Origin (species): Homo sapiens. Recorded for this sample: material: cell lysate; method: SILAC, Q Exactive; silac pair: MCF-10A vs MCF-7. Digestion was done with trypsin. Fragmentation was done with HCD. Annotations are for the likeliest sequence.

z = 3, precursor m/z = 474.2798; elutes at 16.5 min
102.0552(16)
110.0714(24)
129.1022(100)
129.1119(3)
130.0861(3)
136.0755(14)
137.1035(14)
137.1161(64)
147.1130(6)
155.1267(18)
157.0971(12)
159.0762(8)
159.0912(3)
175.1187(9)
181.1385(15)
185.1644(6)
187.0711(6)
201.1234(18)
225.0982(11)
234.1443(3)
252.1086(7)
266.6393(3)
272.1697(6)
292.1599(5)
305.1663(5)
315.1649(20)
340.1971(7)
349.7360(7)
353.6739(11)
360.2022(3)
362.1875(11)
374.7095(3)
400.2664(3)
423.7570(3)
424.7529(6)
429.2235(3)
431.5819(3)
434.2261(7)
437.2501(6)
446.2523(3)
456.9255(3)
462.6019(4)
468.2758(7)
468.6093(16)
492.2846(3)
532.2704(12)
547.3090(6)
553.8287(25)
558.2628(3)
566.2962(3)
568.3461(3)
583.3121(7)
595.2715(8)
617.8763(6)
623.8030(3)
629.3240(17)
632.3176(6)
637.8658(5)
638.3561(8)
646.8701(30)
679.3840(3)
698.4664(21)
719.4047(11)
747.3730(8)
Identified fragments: {"immonium H": 110.0714, "immonium R": 129.1119, "immonium W": 159.0912, "y1+": 175.1187, "y2+": 272.1697, "y6++": 349.7360, "b5-NH3++": 353.6739, "b5++": 362.1875, "y3+": 400.2664, "y10+++": 431.5819, "b3-H2O+": 434.2261, "prec-H2O+++": 468.2758, "prec-NH3+++": 468.6093, "y9++": 553.8287, "int(WHRN(deam))": 595.2715, "y10-NH3++": 638.3561, "y10++": 646.8701, "y6+": 698.4664}
Proposed sequence: KWHRN(deam)GIKKPR [very strong, 99%]
Modifications: deamidation on N5
Formula: C64H105N23O14
Calculated mass: 1419.8211 Da
Precursor error: -2.5 ppm
Matched intensity: 29%
Bond coverage: 6 of 10
Protein match: Large ribosomal subunit protein eL29 (RPL29, P47914)
Location: 15-25
Neutral mass: 1419.818 Da
Order taken from the database: H3-N5, G6-K8